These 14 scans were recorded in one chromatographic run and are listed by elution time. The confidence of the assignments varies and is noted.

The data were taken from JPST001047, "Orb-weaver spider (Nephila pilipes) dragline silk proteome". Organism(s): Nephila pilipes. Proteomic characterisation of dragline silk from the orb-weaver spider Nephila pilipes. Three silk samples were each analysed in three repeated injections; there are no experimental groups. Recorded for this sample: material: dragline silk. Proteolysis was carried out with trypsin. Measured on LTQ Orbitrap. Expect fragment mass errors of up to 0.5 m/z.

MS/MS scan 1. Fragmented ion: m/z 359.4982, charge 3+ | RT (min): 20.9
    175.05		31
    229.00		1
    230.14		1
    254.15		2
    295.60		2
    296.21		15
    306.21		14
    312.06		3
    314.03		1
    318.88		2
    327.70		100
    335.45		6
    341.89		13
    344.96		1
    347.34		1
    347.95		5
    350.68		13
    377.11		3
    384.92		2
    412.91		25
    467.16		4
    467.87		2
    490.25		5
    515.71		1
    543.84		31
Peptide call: unassigned

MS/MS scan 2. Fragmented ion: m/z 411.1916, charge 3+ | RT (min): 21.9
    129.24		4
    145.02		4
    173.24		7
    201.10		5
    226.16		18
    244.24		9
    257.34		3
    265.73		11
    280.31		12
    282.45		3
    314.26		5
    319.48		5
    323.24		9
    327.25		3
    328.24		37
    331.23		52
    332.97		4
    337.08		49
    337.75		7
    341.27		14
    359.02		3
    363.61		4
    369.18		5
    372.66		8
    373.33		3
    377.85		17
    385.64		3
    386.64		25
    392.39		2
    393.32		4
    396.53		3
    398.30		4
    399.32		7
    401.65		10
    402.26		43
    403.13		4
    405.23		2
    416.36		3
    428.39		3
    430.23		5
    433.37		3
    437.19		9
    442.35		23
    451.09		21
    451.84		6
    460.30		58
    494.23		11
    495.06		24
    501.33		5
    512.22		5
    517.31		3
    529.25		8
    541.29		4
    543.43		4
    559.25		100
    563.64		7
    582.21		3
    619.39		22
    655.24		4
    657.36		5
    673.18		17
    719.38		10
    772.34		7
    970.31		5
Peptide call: DKN(+0.98)GPC(+57.02)VEPSK (confidence 0.98)
Mods: deamidation on N3 and carbamidomethylation on C6
Bonds covered: 8 of 10
Residues whose order the peaks leave open: D1-K2, P9-S10
Assignments:
b2-H2O	226.16
b2	244.24
b5²⁺	257.34
y5²⁺	280.31
b6-H2O²⁺	328.24
y3	331.23
b6²⁺	337.08
b3-H2O	341.27
b7-H2O²⁺	377.85
b7²⁺	386.64
b4	416.36
y8²⁺	437.19
b8-H2O²⁺ or y4-H2O	442.35
b8²⁺	451.09
y4	460.30
y9²⁺	495.06
b10²⁺	543.43
y5 or y10²⁺	559.25
b6-H2O	655.24
b6	673.18
y6	719.38
b7	772.34

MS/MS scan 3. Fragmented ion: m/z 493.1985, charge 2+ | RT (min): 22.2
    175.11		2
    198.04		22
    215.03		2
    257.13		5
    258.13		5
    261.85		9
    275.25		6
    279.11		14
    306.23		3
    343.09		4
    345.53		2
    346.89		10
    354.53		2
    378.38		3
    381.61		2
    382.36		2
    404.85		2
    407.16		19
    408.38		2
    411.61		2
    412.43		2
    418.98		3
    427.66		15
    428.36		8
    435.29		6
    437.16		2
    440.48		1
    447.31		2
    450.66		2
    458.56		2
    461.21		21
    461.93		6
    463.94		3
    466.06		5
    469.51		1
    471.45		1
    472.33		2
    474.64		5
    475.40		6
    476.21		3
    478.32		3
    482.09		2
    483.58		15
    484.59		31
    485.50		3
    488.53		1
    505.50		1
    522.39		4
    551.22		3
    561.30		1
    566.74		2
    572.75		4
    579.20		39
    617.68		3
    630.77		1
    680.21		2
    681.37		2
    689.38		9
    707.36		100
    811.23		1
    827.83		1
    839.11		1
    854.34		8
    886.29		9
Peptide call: MM(+15.99)QGDTMR (confidence 0.98)
Mods: oxidation on M2
Bonds covered: 5 of 7
Specificity: one end was not made by the enzyme
Residues whose order the peaks leave open: Q3-G4, D5-T6
Assignments:
y1	175.11
y4²⁺	261.85
b2	279.11
y2	306.23
b3 or y3	407.16
y7²⁺	427.66
parent-H2O²⁺	484.59
y4	522.39
a5	551.22
y5 or b5	579.20
b6	680.21
y6-H2O	689.38
y6	707.36
y7	854.34

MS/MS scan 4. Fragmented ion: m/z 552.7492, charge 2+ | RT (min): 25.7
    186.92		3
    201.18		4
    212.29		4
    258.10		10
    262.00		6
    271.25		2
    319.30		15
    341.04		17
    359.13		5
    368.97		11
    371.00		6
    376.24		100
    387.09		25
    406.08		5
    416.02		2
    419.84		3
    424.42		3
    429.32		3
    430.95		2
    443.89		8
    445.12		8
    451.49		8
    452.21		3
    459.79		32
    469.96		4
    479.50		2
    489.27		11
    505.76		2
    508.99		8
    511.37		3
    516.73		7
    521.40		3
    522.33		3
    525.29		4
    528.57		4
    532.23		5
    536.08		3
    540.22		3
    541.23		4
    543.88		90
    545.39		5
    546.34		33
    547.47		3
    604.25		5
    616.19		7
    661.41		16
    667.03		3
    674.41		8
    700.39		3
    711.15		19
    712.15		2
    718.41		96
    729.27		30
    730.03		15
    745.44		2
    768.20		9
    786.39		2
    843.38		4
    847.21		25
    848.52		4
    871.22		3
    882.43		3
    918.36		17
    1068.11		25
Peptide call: ADAEGDGLGGSR (confidence 0.99)
Mods: none
Bonds covered: 9 of 11
Specificity: one end was not made by the enzyme
Residues whose order the peaks leave open: A1-D2, S11-R12
Assignments:
b3	258.10
y2	262.00
y3	319.30
b4-H2O	368.97
y4	376.24
b4	387.09
b5	443.89
y10²⁺	459.79
y5	489.27
b6-H2O	541.23
parent-H2O²⁺	543.88
y6	546.34
y6 isotope	547.47
b7	616.19
y7	661.41
y8-H2O	700.39
b8-H2O	711.15
b8-H2O isotope	712.15
y8	718.41
b8	729.27
b9-H2O	768.20
b9	786.39
b10	843.38
y9	847.21
y10	918.36

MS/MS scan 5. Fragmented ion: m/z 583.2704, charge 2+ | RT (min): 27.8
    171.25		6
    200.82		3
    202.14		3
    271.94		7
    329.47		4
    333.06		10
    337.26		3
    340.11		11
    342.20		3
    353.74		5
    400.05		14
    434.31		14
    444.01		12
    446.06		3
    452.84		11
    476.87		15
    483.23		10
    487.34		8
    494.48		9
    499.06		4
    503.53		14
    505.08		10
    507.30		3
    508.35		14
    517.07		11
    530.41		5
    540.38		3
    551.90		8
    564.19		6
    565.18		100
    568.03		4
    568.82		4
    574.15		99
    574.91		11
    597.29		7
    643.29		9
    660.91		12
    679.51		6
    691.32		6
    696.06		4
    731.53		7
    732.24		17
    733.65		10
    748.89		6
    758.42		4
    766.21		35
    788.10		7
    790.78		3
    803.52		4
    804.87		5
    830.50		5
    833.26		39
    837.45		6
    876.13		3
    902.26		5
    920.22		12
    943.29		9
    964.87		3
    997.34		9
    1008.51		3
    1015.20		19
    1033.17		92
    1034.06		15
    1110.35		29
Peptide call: AEAGASSSATSIN (confidence 0.99)
Mods: none
Bonds covered: 8 of 12
Specificity: one end was not made by the enzyme
Residues whose order the peaks leave open: A1-E2, G4-A5
Assignments:
b2	200.82
b3	271.94
y3	333.06
b5	400.05
y5	505.08
b9	732.24
y8	766.21
b10	833.26
b11-H2O	902.26
b11	920.22
b12	1033.17
b12 isotope	1034.06

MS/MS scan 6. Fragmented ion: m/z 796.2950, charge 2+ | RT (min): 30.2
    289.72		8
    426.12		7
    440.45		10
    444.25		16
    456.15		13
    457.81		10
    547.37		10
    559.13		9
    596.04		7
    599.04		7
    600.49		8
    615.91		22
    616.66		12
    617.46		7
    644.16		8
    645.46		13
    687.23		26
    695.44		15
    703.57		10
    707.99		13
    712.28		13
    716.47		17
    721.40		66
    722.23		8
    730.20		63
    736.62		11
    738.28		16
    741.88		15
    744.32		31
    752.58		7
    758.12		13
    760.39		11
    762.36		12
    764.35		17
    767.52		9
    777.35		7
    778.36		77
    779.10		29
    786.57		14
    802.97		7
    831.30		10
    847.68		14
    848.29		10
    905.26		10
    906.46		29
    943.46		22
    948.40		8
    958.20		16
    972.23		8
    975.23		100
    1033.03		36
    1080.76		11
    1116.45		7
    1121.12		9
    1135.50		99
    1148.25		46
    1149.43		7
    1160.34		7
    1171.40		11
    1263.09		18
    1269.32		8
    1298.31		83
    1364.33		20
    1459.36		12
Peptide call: KVTDN(+0.98)GQC(+57.02)AC(+57.02)YC(+57.02)N(+0.98) (confidence 0.95)
Mods: deamidation on N5, carbamidomethylation on C8, carbamidomethylation on C10, carbamidomethylation on C12 and deamidation on N13
Bonds covered: 9 of 12
Residues whose order the peaks leave open: K1-V2, G6-Q7, C8-A9
Assignments:
b4-H2O	426.12
b4	444.25
b5	559.13
b12²⁺	730.20
b7	744.32
y6	848.29
b9-NH3 or y7-H2O	958.20
b9	975.23
y8	1033.03
b10	1135.50
y9	1148.25
y9 isotope	1149.43
y10	1263.09
b11	1298.31
y11	1364.33

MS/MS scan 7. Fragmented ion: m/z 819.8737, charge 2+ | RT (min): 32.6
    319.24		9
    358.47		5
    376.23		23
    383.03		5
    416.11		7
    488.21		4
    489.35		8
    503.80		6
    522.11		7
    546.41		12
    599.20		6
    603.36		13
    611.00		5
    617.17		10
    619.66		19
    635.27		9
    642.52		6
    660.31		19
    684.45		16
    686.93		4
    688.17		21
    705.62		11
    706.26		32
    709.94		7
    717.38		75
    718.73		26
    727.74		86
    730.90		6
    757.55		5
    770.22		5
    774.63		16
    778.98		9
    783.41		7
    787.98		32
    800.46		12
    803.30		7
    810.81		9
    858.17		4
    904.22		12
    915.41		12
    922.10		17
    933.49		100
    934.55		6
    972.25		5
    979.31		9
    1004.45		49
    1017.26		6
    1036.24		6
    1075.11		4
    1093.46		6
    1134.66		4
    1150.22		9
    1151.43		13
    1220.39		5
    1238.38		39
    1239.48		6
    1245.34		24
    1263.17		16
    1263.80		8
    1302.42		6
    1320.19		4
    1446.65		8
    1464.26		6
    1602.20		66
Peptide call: AISESM(+15.99)AN(+0.98)TGGGGLGGSR (confidence 0.98)
Mods: oxidation on M6 and deamidation on N8
Bonds covered: 13 of 17
Residues whose order the peaks leave open: A1-I2, N8-T9, G16-R18
Assignments:
y3	319.24
y4	376.23
b4-H2O	383.03
b5	488.21
y5	489.35
y6	546.41
y7	603.36
b6-H2O	617.17
y14²⁺	619.66
b6	635.27
y8	660.31
y15²⁺	684.45
b7-H2O	688.17
b7	706.26
y9	717.38
y16-H2O²⁺	718.73
y16²⁺	727.74
y10-H2O	800.46
b8-H2O	803.30
parent-H2O²⁺	810.81
b9-H2O	904.22
y11-H2O	915.41
b9	922.10
y11	933.49
y11 isotope	934.55
b10	979.31
y12	1004.45
b11	1036.24
b12	1093.46
b13	1150.22
y13	1151.43
y14-H2O	1220.39
y14	1238.38
y14 isotope	1239.48
b14-H2O	1245.34
b15-H2O	1302.42
b17-H2O	1446.65

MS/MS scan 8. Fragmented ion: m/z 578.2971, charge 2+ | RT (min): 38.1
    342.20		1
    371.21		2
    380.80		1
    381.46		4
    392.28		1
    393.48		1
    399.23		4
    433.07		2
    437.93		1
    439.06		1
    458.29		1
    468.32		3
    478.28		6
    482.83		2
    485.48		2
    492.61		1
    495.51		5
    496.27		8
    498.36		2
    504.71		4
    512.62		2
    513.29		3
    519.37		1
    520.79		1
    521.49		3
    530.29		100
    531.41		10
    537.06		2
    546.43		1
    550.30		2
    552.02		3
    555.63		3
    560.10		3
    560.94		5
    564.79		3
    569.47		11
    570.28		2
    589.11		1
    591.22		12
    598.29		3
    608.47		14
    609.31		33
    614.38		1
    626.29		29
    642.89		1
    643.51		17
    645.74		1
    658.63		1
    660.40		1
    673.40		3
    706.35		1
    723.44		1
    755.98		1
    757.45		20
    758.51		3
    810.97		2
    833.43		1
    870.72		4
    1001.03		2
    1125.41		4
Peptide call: GGGGGLNIPSGGGR (confidence 0.99)
Mods: none
Bonds covered: 4 of 13
Specificity: one end was not made by the enzyme
Residues whose order the peaks leave open: G3-L6, P9-R14
Assignments:
b6	399.23
b7-NH3	496.27
y12²⁺	521.49
y6	530.29
y6 isotope	531.41
parent-H2O²⁺	569.47
a8	598.29
b8-H2O	608.47
b8-NH3	609.31
b8	626.29
y7	643.51
y8	757.45
y8 isotope	758.51

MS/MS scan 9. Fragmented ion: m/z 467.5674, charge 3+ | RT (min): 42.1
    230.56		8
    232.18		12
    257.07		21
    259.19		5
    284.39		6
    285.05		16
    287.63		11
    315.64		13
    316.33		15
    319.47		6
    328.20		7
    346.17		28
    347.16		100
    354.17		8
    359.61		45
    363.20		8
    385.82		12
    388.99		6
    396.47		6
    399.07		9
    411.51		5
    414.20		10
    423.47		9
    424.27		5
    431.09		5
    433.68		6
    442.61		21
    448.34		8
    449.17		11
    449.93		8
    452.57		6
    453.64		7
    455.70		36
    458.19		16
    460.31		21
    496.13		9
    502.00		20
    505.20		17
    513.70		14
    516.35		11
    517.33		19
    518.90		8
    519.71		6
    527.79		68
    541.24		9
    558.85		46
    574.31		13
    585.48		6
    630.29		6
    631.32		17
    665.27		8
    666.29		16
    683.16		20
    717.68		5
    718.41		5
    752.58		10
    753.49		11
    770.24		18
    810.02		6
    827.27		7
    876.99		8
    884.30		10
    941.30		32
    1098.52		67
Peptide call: GGGLNGGGLSGGGLN(+0.98)GR (confidence 0.98)
Mods: deamidation on N15
Bonds covered: 9 of 16
Residues whose order the peaks leave open: G1-L4, G6-L9, G16-R17
Assignments:
y4²⁺	230.56
y2	232.18
y5²⁺	259.19
b4	285.05
y6²⁺	287.63
y7²⁺	316.33
y3	347.16
y8²⁺	359.61
b10²⁺	385.82
b5	399.07
b11²⁺	414.20
b12-H2O²⁺	433.68
b12²⁺	442.61
y4	460.31
b7-NH3	496.13
y12²⁺	502.00
y5	517.33
b14-H2O²⁺	518.90
b14²⁺	527.79
y13²⁺	558.85
y6	574.31
b15²⁺	585.48
y7	631.32
b9	683.16
y8	718.41
b10	770.24
b11	827.27
b12	884.30
b13	941.30

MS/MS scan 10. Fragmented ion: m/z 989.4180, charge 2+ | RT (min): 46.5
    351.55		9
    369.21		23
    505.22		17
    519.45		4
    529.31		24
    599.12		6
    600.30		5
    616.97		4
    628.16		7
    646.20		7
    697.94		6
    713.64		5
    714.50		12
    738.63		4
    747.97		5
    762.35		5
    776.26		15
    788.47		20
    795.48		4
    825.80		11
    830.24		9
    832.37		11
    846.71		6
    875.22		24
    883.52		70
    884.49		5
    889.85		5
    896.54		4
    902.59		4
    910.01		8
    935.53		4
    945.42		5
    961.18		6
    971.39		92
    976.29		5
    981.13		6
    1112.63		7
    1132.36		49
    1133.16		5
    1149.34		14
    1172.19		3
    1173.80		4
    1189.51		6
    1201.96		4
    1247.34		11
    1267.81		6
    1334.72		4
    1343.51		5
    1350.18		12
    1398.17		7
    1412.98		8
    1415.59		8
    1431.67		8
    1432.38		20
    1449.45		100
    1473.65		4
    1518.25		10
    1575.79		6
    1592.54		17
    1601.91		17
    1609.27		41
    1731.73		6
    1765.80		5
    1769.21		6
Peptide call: LVYNGN(-17.03)SDC(+57.02)PSC(+57.02)VC(+57.02)PPR (confidence 0.40); else LVYN(-17.03)GNSDC(+57.02)PSC(+57.02)VC(+57.02)PPR (confidence 0.30)
Assignments, assuming the first:
y3	369.21
y4 or b5-H2O	529.31
y5	628.16
y6	788.47
y7	875.22
y15²⁺	883.52
y9	1132.36
y10	1247.34
b12	1350.18
b13-NH3	1432.38
b13	1449.45
b14-NH3	1592.54
b14	1609.27

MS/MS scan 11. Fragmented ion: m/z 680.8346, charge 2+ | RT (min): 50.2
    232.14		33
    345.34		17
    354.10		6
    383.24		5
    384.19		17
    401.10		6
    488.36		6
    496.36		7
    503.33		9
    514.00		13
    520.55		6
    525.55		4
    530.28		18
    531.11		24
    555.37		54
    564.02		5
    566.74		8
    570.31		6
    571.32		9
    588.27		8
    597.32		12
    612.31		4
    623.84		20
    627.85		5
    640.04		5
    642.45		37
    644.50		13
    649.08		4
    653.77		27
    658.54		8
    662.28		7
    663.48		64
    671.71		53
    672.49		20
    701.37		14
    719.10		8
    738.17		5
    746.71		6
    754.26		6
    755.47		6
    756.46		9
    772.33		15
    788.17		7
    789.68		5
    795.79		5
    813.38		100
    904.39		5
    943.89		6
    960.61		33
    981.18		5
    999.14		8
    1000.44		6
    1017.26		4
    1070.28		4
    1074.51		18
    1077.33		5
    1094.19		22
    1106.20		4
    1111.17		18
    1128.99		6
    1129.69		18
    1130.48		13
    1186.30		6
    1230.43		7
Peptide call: NN(+0.98)GNFGNSPLIGR (confidence 0.90); else NNGN(+0.98)FGNSPLIGR (confidence 0.05)
Mods: deamidation on N2
Bonds covered: 9 of 12
Residues whose order the peaks leave open: N2-G3, P9-L10, G12-R13
Assignments, assuming the first:
y2	232.14
y3	345.34
b4-H2O	383.24
b4-NH3	384.19
b4	401.10
b5-H2O	530.28
b5-NH3	531.11
y5	555.37
b6-NH3	588.27
y12²⁺	623.84
y6	642.45
parent-H2O²⁺	671.71
b7-H2O	701.37
b7	719.10
y7	756.46
y8	813.38
y9	960.61
y10	1074.51
b11	1129.69

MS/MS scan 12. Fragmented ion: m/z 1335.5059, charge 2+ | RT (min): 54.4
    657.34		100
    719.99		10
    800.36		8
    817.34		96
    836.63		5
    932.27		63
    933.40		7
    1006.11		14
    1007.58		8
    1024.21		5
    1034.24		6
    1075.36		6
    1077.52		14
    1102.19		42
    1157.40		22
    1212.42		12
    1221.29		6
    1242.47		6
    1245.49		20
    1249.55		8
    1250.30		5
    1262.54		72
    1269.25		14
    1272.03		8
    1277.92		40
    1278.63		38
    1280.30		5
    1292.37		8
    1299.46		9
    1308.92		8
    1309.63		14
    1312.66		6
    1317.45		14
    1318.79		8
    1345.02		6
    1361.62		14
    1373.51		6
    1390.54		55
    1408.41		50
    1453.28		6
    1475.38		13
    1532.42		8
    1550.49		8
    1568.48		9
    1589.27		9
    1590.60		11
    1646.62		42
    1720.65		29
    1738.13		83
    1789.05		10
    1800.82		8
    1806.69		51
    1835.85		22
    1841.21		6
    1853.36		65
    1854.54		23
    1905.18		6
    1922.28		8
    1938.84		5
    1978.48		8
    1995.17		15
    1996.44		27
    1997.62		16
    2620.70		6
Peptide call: N(+0.98)GGQC(+57.02)SC(+57.02)VC(+57.02)GGGNVC(+57.02)GIDC(+57.02)PPQC(+57.02)R (confidence 0.90)
Mods: deamidation on N1, carbamidomethylation on C5, carbamidomethylation on C7, carbamidomethylation on C9, carbamidomethylation on C15, carbamidomethylation on C19 and carbamidomethylation on C23
Bonds covered: 14 of 23
Residues whose order the peaks leave open: C5-V8, G16-I17, P20-R24
Assignments:
y5	657.34
y6-NH3	800.36
y6	817.34
y7	932.27
y7 isotope	933.40
b9-H2O	1006.11
b9	1024.21
y9	1102.19
y20²⁺	1157.40
y21²⁺	1221.29
y10-NH3	1245.49
y22²⁺	1249.55
y10	1262.54
y23-H2O²⁺	1269.25
y23²⁺	1277.92
b13-NH3	1292.37
b13	1309.63
y11	1361.62
b14-H2O	1390.54
b14	1408.41
y12	1475.38
y13	1532.42
b15-H2O	1550.49
b15	1568.48
y15	1646.62
b17-H2O	1720.65
y16	1806.69
b18	1853.36
b18 isotope	1854.54

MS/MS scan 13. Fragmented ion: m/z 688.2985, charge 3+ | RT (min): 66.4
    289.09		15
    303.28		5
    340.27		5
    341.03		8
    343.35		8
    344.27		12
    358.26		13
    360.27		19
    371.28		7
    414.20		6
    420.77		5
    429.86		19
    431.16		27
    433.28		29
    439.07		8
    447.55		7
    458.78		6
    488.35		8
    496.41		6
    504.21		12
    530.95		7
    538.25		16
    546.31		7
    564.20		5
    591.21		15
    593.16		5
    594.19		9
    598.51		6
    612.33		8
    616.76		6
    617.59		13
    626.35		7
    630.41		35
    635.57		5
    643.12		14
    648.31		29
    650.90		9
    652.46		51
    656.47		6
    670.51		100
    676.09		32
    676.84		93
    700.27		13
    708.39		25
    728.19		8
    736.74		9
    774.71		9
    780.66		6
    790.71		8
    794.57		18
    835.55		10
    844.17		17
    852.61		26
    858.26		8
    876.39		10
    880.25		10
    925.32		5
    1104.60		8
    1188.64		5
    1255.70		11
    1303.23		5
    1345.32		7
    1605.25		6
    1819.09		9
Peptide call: GWNTGNN(+0.98)GGGN(+0.98)GVDLGSGSGGAR (confidence 0.70); else GWNTGN(+0.98)NGGGN(+0.98)GVDLGSGSGGAR (confidence 0.10); else GWNTGN(+0.98)N(+0.98)GGGNGVDLGSGSGGAR (confidence 0.05)
Assignments, assuming the first:
y3	303.28
b3-H2O	340.27
b3-NH3	341.03
y4-NH3	343.35
b3	358.26
y4	360.27
a4	431.16
y10²⁺	439.07
b10²⁺	458.78
y11²⁺ or a5	488.35
y6	504.21
y7	591.21
b13²⁺ or y14-H2O²⁺	594.19
b6-H2O	612.33
b6	630.41
b14-H2O²⁺	643.12
y8	648.31
y16-H2O²⁺	650.90
b15²⁺ or y17-H2O²⁺	708.39
b16²⁺	736.74
y18²⁺	774.71
b17²⁺	780.66
b19²⁺	852.61
y10	876.39

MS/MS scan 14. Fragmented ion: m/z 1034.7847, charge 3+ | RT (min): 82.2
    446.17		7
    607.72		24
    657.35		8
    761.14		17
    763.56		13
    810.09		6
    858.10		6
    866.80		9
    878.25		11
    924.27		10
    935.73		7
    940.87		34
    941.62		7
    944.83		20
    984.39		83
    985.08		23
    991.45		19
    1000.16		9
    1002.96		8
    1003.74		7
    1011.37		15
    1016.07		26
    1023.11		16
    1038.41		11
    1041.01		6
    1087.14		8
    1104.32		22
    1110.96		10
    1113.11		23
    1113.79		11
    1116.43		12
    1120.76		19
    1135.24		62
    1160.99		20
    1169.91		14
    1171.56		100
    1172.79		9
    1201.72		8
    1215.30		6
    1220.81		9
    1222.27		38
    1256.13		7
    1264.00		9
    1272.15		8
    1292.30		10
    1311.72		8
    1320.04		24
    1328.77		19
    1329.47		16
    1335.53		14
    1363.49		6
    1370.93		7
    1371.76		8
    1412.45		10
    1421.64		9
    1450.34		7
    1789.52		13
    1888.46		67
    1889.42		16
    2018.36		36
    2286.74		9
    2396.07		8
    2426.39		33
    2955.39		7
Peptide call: TDDVC(+57.02)AVTC(+57.02)LSPC(+57.02)YFVPNPN(+0.98)GGC(+57.02)PIC(+57.02)K (confidence 0.85); else TDDVC(+57.02)AVTC(+57.02)LSPC(+57.02)YFVPN(+0.98)PNGGC(+57.02)PIC(+57.02)K (confidence 0.05)
Mods: carbamidomethylation on C5, carbamidomethylation on C9, carbamidomethylation on C13, deamidation on N20, carbamidomethylation on C23 and carbamidomethylation on C26
Bonds covered: 9 of 26
Residues whose order the peaks leave open: T1-A6, P12-F15, P17-N18, P19-K27
Assignments, assuming the first:
y11²⁺	607.72
y12²⁺	657.35
b7	761.14
b16-H2O²⁺	935.73
y16²⁺	940.87
b16²⁺	944.83
y17²⁺	984.39
y9	1002.96
y18²⁺	1041.01
y19²⁺	1120.76
b10	1135.24
y20²⁺	1171.56
y21²⁺	1220.81
b11	1222.27
b15	1789.52
b16	1888.46
b16 isotope	1889.42